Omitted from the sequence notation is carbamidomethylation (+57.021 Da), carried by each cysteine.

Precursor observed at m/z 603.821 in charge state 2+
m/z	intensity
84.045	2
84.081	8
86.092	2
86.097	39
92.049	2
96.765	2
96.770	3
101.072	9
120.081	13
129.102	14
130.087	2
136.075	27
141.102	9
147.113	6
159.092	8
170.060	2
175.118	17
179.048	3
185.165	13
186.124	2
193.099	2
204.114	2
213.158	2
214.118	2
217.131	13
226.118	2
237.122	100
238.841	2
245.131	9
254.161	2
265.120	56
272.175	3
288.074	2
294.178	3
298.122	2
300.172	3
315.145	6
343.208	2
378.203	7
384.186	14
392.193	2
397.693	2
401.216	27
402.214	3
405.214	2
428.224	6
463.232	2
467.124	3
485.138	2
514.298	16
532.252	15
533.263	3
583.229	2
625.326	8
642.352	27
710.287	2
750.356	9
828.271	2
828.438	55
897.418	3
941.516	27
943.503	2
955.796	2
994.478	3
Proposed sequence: TYIWQIPER with an M+1 precursor
How sure: 0.90
Other candidates: VIPFFAPQCK 0.05
PTMs: none; Monoisotopic mass: 1204.6241 Da; Matched intensity: 71%; Bond coverage: 6 of 8; Measured neutral mass: 1205.627 Da (M+1 peak)
Fragment matches (top candidate):
ion	m/z
a2	237.122
b2	265.120
y6	828.438
imm(L/I)	86.097
y5	642.352
imm(Y)	136.075
y3	401.216
y7	941.516
y1	175.118
y4	514.298
y3-NH3	384.186
imm(Q)	101.072
imm(W)	159.092
y5-NH3	625.326
b3	378.203
internal WQ	315.145
internal IW-CO	272.175
internal IW	300.172
imm(E-H2O)	84.045
internal YIW	463.232

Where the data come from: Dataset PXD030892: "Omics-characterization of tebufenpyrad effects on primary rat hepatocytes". The biological source of the sample is Rattus norvegicus. Cells lysed in IP lysis buffer; media proteins acetone-precipitated; urea denaturation, TCEP reduction, iodoacetamide alkylation, trypsin digestion, C18 tip desalting; LC-MS/MS on Q Exactive. Experimental condition: treatment: vehicle (DMSO); dose: 0 µM (1% DMSO); time: 24 h. The digest was prepared with trypsin. Run on Q Exactive.